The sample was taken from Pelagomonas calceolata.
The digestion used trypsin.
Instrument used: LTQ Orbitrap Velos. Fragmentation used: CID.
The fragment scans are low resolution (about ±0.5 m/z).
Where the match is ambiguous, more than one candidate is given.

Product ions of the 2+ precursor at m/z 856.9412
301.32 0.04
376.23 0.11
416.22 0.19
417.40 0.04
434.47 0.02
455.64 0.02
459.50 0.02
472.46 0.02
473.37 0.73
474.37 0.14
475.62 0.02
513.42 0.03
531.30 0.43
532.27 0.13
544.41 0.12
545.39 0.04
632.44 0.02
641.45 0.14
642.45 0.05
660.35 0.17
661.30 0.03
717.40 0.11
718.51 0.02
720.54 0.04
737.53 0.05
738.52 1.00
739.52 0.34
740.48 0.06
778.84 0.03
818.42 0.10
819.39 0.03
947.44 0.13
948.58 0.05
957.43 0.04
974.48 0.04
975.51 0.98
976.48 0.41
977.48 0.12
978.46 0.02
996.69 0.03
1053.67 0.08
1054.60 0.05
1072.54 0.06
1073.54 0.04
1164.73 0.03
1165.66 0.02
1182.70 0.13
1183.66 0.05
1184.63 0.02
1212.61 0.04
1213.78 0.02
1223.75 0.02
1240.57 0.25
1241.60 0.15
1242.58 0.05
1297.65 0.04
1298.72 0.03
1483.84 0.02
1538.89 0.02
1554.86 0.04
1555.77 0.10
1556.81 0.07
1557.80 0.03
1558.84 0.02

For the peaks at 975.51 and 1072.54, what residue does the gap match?
The two peaks differ by 97.03; this matches proline (P), residue mass 97.05.

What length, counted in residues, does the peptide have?
12 residues.

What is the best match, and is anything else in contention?
(tmt)-ADDEGEEPPAPK(tmt) (high, 99%)

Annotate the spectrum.
301.32 is b1, 376.23 is y1, 416.22 is b2, 417.40 is b2 isotope, 473.37 is y2, 474.37 is y2 isotope, 513.42 is b3-H2O, 531.30 is b3, 532.27 is b3 isotope, 544.41 is y3, 545.39 is y3 isotope, 632.44 is a4, 641.45 is y4, 660.35 is b4, 661.30 is b4 isotope, 717.40 is b5, 718.51 is b5 isotope, 720.54 is y5-H2O, 738.52 is y5, 739.52 is y5 isotope, 818.42 is a6, 947.44 is a7, 957.43 is b7-H2O, 975.51 is b7, 976.48 is b7 isotope, 996.69 is y7, 1053.67 is y8, 1072.54 is b8, 1073.54 is b8 isotope, 1164.73 is y9-H2O, 1182.70 is y9, 1183.66 is y9 isotope, 1212.61 is a10, 1240.57 is b10, 1241.60 is b10 isotope, 1297.65 is y10, 1298.72 is y10 isotope

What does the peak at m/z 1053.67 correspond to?
m/z 1053.67 = y8; the last 8 residues (GEEPPAPK), charge 1+.

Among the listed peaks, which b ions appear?
b1, b2, b3, b4, b5, b7, b8 and b10.